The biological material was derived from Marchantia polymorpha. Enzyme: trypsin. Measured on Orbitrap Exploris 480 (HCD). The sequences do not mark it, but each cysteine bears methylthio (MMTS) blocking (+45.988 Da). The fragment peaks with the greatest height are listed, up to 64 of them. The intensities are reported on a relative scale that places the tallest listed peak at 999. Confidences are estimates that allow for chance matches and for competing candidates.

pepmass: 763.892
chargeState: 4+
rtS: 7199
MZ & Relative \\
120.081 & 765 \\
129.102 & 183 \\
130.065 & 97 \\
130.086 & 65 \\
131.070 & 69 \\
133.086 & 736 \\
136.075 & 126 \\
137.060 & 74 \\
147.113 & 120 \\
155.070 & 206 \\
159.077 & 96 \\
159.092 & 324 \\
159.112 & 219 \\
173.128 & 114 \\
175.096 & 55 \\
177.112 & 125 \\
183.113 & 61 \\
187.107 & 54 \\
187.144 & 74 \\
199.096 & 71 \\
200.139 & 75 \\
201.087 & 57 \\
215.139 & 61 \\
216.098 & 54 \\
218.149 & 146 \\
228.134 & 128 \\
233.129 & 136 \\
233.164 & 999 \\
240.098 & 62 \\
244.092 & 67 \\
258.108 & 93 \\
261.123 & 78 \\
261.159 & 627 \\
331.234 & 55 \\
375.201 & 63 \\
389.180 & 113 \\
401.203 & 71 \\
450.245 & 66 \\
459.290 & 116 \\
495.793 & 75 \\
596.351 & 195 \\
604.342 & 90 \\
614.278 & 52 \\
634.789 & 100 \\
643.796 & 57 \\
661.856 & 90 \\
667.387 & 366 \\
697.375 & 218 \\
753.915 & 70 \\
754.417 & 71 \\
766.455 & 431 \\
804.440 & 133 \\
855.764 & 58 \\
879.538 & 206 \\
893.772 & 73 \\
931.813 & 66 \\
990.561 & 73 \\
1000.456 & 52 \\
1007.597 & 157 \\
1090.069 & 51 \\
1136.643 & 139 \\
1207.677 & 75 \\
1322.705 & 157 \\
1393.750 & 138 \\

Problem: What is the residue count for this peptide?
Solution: 27 residues in total.

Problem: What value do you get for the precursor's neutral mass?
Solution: 3051.539 Da = 4 × (m/z − 1.00728).

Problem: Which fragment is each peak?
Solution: 147.113 y1 | 218.149 y2 | 331.234 y3 | 459.290 y4 | 596.351 y5 | 667.387 y6 | 766.455 y7 | 879.538 y8 | 1007.597 y9 | 1136.643 y10 | 1207.677 y11 | 604.342 y11(2+) | 1322.705 y12 | 661.856 y12(2+) | 1393.750 y13 | 697.375 y13(2+) | 753.915 y14(2+) | 804.440 y15(2+) | 1090.069 y20(2+) | 855.764 y23(3+) | 893.772 y24(3+) | 261.159 b2 | 129.102 y1-H2O | 130.086 y1-NH3 | 200.139 y2-H2O | 495.793 y9-NH3(2+) | 233.164 a2 | 187.144 TL-CO internal | 201.087 AE internal | 215.139 TL internal | 216.098 NE-CO internal | 228.134 LN internal | 240.098 EQ-H2O internal | 244.092 NE internal | 258.108 EQ internal | 375.201 FLN internal | 401.203 TLAD internal | 450.245 AHQL internal | 120.081 imm(F) | 754.417 y14(2+) iso1

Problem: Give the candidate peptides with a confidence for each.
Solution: LFLNEEQKEENATLADAEQIVAHQLAK, 99%

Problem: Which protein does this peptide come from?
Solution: Phosphoinositide phospholipase C (AXG93_1293s1010, A0A176WG03), residues 54 to 80; the same sequence is also encoded elsewhere (other genes: 1).

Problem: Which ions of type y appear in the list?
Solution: y1, y2, y3, y4, y5, y6, y7, y8, y9, y10, y11, y12, y13, y14, y15, y20, y23 and y24.